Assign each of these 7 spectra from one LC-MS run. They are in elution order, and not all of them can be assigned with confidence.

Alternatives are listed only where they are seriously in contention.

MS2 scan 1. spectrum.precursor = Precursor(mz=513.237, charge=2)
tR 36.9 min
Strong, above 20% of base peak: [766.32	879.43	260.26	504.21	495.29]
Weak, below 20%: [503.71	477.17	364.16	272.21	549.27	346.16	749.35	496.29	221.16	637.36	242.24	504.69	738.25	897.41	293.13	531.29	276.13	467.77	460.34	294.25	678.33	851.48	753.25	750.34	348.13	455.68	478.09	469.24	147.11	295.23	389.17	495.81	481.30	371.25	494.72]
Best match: (+27.99)-YREC(+57.02)ELK, 0.90
Theoretical neutral mass: 1024.4648 Da; Backbone bonds with an ion: 5 of 6; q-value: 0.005
Interpreted peaks:
147.11  y1
242.24  y2-H2O
260.26  y2
348.13  b2
371.25  y3-H2O
389.17  y3
460.34  b3-NH3
477.17  b3
478.09  b3 13C
504.21  prec-H2O^2
531.29  y4-H2O
549.27  y4
637.36  b4
678.33  y5
749.35  b5-NH3
750.34  b5-NH3 13C
766.32  b5
851.48  a6
879.43  b6

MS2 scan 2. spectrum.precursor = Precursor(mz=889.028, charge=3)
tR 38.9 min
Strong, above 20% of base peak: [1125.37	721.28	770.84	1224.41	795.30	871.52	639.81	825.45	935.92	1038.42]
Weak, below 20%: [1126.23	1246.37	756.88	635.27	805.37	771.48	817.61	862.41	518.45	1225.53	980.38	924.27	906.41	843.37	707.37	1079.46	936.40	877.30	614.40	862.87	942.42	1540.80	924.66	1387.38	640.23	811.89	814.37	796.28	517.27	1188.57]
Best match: VDTTC(+57.02)EHVHQAYVSNEC(+57.02)C(+57.02)NADR, 0.99
Theoretical neutral mass: 2664.0751 Da; Backbone bonds with an ion: 13 of 21; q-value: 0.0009
Interpreted peaks:
635.27  y5
639.81  b11^2
721.28  b12^2
770.84  b13^2
795.30  y6
796.28  y6 13C
805.37  b14-H2O^2
814.37  b14^2
843.37  b7
862.41  y14^2 or b15-H2O^2
871.52  b15^2
906.41  y7-H2O
924.27  y7
935.92  b16^2
942.42  b8
980.38  y16^2
1038.42  y8
1079.46  b9
1125.37  y9
1126.23  y9 13C
1188.57  b20^2
1224.41  y10
1225.53  y10 13C
1246.37  b21^2
1540.80  b13

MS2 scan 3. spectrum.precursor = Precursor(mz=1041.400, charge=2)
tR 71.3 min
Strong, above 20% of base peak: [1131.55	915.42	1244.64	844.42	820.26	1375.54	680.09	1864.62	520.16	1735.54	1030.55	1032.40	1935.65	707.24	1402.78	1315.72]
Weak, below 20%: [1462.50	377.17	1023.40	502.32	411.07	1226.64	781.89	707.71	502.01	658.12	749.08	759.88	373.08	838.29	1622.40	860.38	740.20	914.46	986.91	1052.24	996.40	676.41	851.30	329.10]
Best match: C(+39.99)C(+57.02)SEC(+57.02)SALTDAHSC(+57.02)IEAK, 0.75
Interpreted peaks:
329.10  y3-H2O
373.08  b3-H2O
502.32  b4-H2O
520.16  b4
658.12  y12^2
680.09  b5
707.24  y6
749.08  b6-H2O
781.89  y14^2
820.26  b7-H2O
838.29  b7
844.42  y7
915.42  y8
1030.55  y9
1032.40  prec-H2O^2
1052.24  b9
1131.55  y10
1226.64  y11-H2O
1244.64  y11
1315.72  y12
1375.54  b12
1402.78  y13
1462.50  b13
1622.40  b14
1735.54  b15
1864.62  b16
1935.65  b17

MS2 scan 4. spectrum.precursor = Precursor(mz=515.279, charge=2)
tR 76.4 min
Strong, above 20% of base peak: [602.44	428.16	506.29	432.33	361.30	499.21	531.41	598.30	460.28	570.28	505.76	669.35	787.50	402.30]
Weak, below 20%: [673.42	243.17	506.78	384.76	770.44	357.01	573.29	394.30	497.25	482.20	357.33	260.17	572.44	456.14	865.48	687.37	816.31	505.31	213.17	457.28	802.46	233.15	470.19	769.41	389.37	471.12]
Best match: (+27.99)-DVNAAVATIK, 0.85
Theoretical neutral mass: 1028.5502 Da; Backbone bonds with an ion: 7 of 9; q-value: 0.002
Interpreted peaks:
243.17  b2
260.17  y2
357.33  b3
361.30  y3
394.30  y8^2
428.16  b4
432.33  y4
482.20  b5-NH3
499.21  b5
506.29  prec-H2O^2
531.41  y5
598.30  b6
602.44  y6
669.35  b7
673.42  y7
769.41  y8-H2O
770.44  b8
787.50  y8
865.48  b9-H2O

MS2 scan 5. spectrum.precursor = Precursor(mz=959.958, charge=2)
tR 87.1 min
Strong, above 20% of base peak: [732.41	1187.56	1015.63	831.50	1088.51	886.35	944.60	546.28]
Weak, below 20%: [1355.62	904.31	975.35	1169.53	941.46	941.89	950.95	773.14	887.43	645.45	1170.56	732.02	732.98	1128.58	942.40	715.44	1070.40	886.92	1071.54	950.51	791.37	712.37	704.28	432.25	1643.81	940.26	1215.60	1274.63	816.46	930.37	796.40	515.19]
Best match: C(+39.99)GSTSGGNSIAIVSVNGVEK, 0.70
Interpreted peaks:
432.25  y4
515.19  b6-H2O
546.28  y5
645.45  y6
704.28  b8
715.44  y7-NH3
732.41  y7
773.14  b9-H2O
791.37  b9
816.46  y17^2
831.50  y8
886.35  b10-H2O
904.31  b10
944.60  y9
950.95  prec-H2O^2
975.35  b11
1015.63  y10
1070.40  b12-H2O
1088.51  b12
1128.58  y11
1169.53  b13-H2O
1187.56  b13
1215.60  y12
1274.63  b14
1355.62  b15-H2O
1643.81  b18

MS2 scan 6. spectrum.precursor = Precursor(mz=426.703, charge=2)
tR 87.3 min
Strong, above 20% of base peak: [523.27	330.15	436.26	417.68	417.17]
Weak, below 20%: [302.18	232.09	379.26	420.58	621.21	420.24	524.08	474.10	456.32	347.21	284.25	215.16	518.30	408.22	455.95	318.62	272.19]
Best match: (+27.99)-MGISGFGR, 0.90
Theoretical neutral mass: 851.3960 Da; Backbone bonds with an ion: 4 of 7; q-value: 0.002
Interpreted peaks:
232.09  y2
302.18  a3
330.15  b3
379.26  y3
417.17  b4
417.68  prec-H2O^2
436.26  y4
456.32  b5-H2O
474.10  b5
523.27  y5
524.08  y5 13C
621.21  b6

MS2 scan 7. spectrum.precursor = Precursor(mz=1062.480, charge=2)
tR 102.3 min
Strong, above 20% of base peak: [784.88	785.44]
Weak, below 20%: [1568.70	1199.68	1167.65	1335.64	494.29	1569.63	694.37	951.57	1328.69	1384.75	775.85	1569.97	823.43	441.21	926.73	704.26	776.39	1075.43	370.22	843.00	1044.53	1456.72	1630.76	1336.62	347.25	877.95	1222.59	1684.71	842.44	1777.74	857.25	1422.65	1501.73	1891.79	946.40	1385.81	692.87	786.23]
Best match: C(+39.99)LLADPSGC(+57.02)SEKEAEFLSK, 0.70
Interpreted peaks:
347.25  y3
370.22  b3
441.21  b4
494.29  y4
692.87  y12^2
694.37  y6
775.85  y14-H2O^2
784.88  y14^2
823.43  y7
842.44  y15^2
877.95  y16^2
951.57  y8
1044.53  b10
1167.65  y10
1384.75  y12
1385.81  y12 13C
1501.73  b14
1568.70  y14
1569.63  y14 13C
1630.76  b15
1777.74  b16

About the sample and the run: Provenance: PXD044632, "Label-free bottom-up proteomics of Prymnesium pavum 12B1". Material from Prymnesium parvum was analysed. Experimental condition: strain: 12B1; material: lyophilized cell pellet; extract: tryptic peptides (urea/SDS lysate). Protein cleavage by trypsin. Instrument: Orbitrap Fusion; fragmentation: CID. The fragment scans are low resolution (about ±0.5 m/z).